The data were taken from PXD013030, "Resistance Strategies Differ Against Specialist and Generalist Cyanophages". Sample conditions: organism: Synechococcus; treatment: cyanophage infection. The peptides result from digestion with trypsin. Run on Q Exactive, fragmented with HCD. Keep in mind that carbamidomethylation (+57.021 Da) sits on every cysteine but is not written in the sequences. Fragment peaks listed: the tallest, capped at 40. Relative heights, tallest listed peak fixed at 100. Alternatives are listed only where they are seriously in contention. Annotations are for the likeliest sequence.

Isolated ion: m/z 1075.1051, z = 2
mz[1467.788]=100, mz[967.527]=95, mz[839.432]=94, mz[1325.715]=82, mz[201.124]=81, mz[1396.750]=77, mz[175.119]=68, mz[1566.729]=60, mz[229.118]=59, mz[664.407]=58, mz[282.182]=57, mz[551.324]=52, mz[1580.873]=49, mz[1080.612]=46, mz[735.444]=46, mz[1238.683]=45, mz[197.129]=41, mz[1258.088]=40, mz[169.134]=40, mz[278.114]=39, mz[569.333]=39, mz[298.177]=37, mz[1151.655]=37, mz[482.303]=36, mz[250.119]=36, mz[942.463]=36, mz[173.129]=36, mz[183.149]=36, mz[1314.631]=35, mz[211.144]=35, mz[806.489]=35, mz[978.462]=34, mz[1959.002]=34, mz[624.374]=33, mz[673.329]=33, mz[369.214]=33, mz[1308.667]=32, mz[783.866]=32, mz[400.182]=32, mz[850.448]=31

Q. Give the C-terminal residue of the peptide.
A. It is valine (V).

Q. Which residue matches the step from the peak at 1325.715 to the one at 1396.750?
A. The gap equals 71.035 and corresponds to alanine (A), which has a residue mass of 71.037.

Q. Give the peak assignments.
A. 1467.788 is y14; 967.527 is y8; 839.432 is y7; 1325.715 is y12; 201.124 is b2; 1396.750 is y13; 664.407 is b7-H2O; 282.182 is int. PLA; 551.324 is b6-H2O; 1580.873 is y15; 1080.612 is y9; 735.444 is b8-H2O; 1238.683 is y11; 197.129 is int. PV; 169.134 is int. PV-CO; 278.114 is int. NY; 569.333 is b6; 298.177 is int. SPL; 1151.655 is y10; 250.119 is int. NY-CO; 173.129 is a2; 183.149 is int. PL-CO; 211.144 is int. PL; 369.214 is int. SPLA

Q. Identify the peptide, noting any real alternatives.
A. TVSPLALAASSAIKPVTFNYV
Probability: 99%

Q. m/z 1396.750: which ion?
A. The ion y13 gives the peak at m/z 1396.750; it corresponds to the last 13 residues (ASSAIKPVTFNYV), charge 1+.

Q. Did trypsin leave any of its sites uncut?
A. Missed sites: 0.

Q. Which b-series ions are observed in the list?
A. b2 and b6.